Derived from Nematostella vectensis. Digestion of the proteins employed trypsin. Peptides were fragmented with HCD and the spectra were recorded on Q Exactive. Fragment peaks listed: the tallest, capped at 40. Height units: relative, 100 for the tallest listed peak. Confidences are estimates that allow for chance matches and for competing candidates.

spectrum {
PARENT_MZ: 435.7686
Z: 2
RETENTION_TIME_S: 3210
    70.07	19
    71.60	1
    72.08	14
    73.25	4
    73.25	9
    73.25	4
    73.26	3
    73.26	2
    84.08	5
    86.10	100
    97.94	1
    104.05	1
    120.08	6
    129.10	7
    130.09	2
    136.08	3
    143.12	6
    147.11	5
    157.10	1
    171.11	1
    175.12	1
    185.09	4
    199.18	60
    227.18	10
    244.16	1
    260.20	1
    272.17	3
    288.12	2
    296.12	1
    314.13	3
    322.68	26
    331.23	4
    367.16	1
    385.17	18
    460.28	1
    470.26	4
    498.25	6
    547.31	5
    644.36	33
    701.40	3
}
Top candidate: IIPSEAIK (high)
Theoretical neutral mass: 869.5222 Da; Precursor error: +0.5 ppm; Matched intensity: 82%; Cleavages seen: 6 of 7; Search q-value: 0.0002; Source protein: carbonyl reductase (NADPH) (NEMVEDRAFT_v1g238099, A7RGK5); Protein's organism: Nematostella vectensis; Measured neutral mass: 869.523 Da; Order not fixed by the main ion series: none
Marked peaks: 147.11: y1 +K, 260.20: y2 +I, 331.23: y3 +A, 460.28: y4 +E, 547.31: y5 +S, 644.36: y6 +P, 322.68: y6(2+), 227.18: b2 +II, 129.10: y1-H2O, 130.09: y1-NH3, 199.18: a2, 157.10: int(PS-CO), 185.09: int(PS), 288.12: int(SEA), 296.12: int(PSE-H2O), 314.13: int(PSE), 385.17: int(PSEA), 498.25: int(PSEAI), 70.07: immonium P, 84.08: immonium K-NH3, 86.10: immonium L/I